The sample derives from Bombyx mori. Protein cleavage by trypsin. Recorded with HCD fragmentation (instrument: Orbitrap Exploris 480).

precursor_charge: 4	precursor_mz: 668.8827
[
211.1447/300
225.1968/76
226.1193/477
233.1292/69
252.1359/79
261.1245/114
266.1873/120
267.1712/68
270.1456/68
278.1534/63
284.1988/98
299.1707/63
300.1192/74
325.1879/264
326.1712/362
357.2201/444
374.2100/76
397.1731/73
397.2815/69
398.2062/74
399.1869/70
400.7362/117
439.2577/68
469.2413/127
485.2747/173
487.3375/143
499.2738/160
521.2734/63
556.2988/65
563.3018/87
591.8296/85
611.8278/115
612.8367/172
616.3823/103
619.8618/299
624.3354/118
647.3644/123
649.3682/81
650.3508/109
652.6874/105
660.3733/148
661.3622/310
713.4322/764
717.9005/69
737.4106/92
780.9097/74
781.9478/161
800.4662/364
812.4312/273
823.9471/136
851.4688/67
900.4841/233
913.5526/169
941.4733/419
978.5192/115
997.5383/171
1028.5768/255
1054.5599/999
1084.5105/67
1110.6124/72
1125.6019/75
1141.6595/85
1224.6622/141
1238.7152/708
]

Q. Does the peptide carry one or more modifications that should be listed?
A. No modification to report.

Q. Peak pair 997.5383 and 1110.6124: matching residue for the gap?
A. Between the peaks lies a gap of 113.0741, matching leucine or isoleucine (L/I), for which the residue mass is 113.0841.

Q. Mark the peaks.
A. 487.3375 y4; 616.3823 y5 +E; 713.4322 y6 +P; 357.2201 y6^2; 800.4662 y7 +S; 400.7362 y7^2; 913.5526 y8 +L; 1028.5768 y9 +D; 1141.6595 y10 +L; 1238.7152 y11 +P; 619.8618 y11^2; 781.9478 y14^2 +PQV; 211.1447 b2 +IP; 997.5383 b9; 499.2738 b9^2; 1110.6124 b10 +I; 717.9005 b13^2 +PQV; 300.1192 int. PSD; 325.1879 int. PQV; 326.1712 int. PLD; 374.2100 int. PYI; 397.1731 int. PPSD; 399.1869 int. PSDV; 439.2577 int. PLDL; 624.3354 int. PPSDVK; 650.3508 int. PQVPLD

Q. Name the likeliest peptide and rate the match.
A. IPPSDVKPYIPQVPLDLSPEAIKR (99%)

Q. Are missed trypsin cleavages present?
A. 1, on the C-terminal side of K23.

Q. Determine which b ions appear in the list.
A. b2, b9, b10 and b13.

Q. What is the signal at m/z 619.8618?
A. At m/z 619.8618: y11^2, corresponding to the last 11 residues (PLDLSPEAIKR), charge 2+.

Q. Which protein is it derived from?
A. Pyruvate carboxylase (A0A8R1WHX8), residues 523 to 546.